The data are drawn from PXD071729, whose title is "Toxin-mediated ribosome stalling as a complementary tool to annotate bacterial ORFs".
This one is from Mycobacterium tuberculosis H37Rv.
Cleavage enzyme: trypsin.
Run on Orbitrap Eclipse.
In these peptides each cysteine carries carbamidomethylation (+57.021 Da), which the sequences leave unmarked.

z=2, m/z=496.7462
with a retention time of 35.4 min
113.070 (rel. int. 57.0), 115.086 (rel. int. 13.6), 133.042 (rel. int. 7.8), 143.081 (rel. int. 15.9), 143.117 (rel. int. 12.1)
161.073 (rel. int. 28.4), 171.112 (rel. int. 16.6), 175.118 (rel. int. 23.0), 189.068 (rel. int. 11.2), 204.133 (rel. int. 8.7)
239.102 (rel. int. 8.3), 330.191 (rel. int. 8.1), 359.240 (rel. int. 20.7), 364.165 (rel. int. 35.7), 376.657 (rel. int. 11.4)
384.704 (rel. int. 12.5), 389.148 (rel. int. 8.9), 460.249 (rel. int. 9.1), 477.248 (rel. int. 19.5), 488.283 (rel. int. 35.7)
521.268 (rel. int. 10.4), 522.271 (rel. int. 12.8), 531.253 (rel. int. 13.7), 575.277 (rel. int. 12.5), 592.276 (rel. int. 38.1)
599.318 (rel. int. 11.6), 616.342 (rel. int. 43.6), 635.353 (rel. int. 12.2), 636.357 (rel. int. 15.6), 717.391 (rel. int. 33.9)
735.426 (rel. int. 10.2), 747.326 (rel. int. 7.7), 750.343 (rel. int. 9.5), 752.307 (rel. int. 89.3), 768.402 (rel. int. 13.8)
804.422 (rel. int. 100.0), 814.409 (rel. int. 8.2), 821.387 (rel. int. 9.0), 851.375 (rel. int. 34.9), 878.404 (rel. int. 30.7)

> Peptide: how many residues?
Number of residues: 9.

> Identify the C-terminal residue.
That is arginine (R).

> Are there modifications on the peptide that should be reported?
None.

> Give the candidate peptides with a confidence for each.
#1 GMSTQEAIR - very high

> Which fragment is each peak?
175.118 is y1, 359.240 is y3, 488.283 is y4, 616.342 is y5, 717.391 is y6, 804.422 is y7, 189.068 is b2, 599.318 is y5-NH3, 161.073 is a2
Apparently also in the isolation window: AAVCDICGK, 2+, precursor 497.23. Ions: 143.081 is b2, 204.133 is y2, 364.165 is y3, 477.248 is y4, 592.276 is y5, 752.307 is y6, 851.375 is y7